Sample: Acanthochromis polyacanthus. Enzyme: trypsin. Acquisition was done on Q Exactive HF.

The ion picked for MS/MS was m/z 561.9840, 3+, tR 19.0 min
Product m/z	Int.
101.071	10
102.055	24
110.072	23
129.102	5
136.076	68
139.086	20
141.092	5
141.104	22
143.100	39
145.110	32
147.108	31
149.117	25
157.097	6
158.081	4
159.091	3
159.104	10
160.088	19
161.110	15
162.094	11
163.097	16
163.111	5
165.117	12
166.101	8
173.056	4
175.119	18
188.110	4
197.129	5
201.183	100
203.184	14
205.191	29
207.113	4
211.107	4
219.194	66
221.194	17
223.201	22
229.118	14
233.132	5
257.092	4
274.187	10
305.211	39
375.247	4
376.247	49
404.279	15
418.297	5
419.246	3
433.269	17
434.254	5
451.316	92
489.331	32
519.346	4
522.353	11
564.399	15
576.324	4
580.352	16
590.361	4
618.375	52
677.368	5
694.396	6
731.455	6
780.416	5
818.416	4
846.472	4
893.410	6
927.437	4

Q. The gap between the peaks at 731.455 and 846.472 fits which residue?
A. That is a gap of 115.017, so it matches aspartate (D) (residue mass 115.027).

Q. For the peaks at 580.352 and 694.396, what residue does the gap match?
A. The residue mass of asparagine (N) is 114.043, which matches the gap of 114.044.

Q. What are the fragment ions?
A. 451.316 (y1 +K(itraq8)), 580.352 (y2 +E), 694.396 (y3 +N), 376.247 (b1 +(itraq8)-A), 489.331 (b2 +L), 618.375 (b3 +E), 731.455 (b4 +L), 846.472 (b5 +D), 677.368 (y3-NH3), 102.055 (immonium E), 305.211 (intact tag)

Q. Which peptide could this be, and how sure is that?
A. {"(itraq8)-ALELDGSNEK(itraq8)": 0.99}